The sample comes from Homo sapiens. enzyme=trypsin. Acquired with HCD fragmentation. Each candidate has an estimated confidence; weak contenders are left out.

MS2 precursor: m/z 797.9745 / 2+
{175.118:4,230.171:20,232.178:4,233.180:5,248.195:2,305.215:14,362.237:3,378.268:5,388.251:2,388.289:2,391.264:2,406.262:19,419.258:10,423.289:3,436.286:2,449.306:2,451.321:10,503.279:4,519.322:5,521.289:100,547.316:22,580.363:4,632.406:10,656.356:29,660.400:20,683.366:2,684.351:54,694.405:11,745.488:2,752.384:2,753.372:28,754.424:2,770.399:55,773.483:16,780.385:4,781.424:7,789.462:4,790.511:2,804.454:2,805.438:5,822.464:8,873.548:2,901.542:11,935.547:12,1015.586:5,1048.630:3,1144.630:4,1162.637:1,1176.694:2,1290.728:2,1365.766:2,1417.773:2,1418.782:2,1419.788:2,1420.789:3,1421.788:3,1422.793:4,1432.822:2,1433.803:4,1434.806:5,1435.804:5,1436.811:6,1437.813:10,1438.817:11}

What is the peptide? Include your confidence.
[TMTpro]-NQILQNEK[TMTpro]
ID confidence: 99%
Close rivals: none found

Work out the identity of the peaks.
| m/z | ion |
|---|---|
| 305.22 | intact tag |
| 391.26 | a1 |
| 419.26 | b1 |
| 451.32 | y1 |
| 519.32 | a2 |
| 547.32 | b2 |
| 580.36 | y2 |
| 632.41 | a3 |
| 660.40 | b3 |
| 694.41 | y3 |
| 745.49 | a4 |
| 773.48 | b4 |
| 789.46 | prec-NH3²⁺ |
| 804.45 | y4-H2O |
| 805.44 | y4-NH3 |
| 822.46 | y4 |
| 873.55 | a5 |
| 901.54 | b5 |
| 935.55 | y5 |
| 1015.59 | b6 |
| 1048.63 | y6 |
| 1144.63 | b7 |
| 1176.69 | y7 |

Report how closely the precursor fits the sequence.
The theoretical value, m/z 797.9741, yields a relative error of +0.6 ppm.